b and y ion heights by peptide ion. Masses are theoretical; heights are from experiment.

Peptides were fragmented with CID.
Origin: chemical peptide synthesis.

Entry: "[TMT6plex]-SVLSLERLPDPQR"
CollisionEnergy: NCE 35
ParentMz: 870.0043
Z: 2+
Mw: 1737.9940
mzs: [400.230, 416.271, 612.310, 670.393, 725.394, 858.513, 881.495, 1014.615, 1127.699, 1323.738, 1339.778, 1564.890]
intensities: [67, 3, 1, 10, 2, 4, 2, 2, 2, 3, 100, 1]
ann: ["y3", "b2", "y5", "b10++", "y6", "b6", "y7", "b7", "b8", "y11", "b10", "b12"]

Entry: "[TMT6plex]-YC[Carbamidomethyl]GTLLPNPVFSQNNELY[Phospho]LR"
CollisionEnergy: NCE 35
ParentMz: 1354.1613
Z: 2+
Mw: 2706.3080
mzs: [393.234, 531.233, 553.264, 610.286, 644.317, 682.306, 711.333, 773.359, 780.366, 824.417, 885.914, 887.402, 937.501, 942.456, 998.998, 1001.445, 1034.554, 1078.033, 1129.504, 1148.597, 1158.048, 1216.536, 1245.650, 1344.718, 1363.604, 1462.673, 1491.787, 1559.725, 1578.819, 1673.768, 1706.877, 1770.821, 1820.920, 1883.905, 1934.963, 1996.989]
intensities: [1, 4, 5, 5, 6, 2, 19, 2, 4, 52, 1, 5, 100, 1, 4, 11, 3, 4, 2, 31, 3, 23, 6, 2, 9, 7, 14, 29, 5, 14, 3, 57, 3, 13, 2, 3]
ann: ["b1", "y3", "b2", "b3", "y4", "y10++", "b4", "y5", "y12++", "b5", "y14++", "y6", "b6", "y15++", "y16++", "y7", "b7", "y18++", "y8", "b8", "y19++", "y9", "b9", "b10", "y10", "y11", "b11", "y12", "b12", "y13", "b13", "y14", "b14", "y15", "b15", "y16"]

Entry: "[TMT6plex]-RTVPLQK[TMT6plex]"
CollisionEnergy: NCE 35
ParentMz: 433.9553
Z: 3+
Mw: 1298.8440
mzs: [188.642, 193.639, 244.163, 252.671, 293.697, 309.213, 342.224, 357.739, 376.276, 386.271, 398.766, 407.273, 457.797, 462.795, 487.319, 504.334, 586.387, 617.418, 683.440, 714.471, 796.524, 813.540, 924.583]
intensities: [3, 10, 29, 4, 12, 3, 29, 28, 82, 7, 34, 19, 3, 25, 35, 100, 24, 22, 3, 28, 7, 7, 3]
ann: ["y1++", "b1++", "b2++", "y2++", "b3++", "y3++", "b4++", "y4++", "y1", "b1", "b5++", "y5++", "y6++", "b6++", "b2", "y2", "b3", "y3", "b4", "y4", "b5", "y5", "b6"]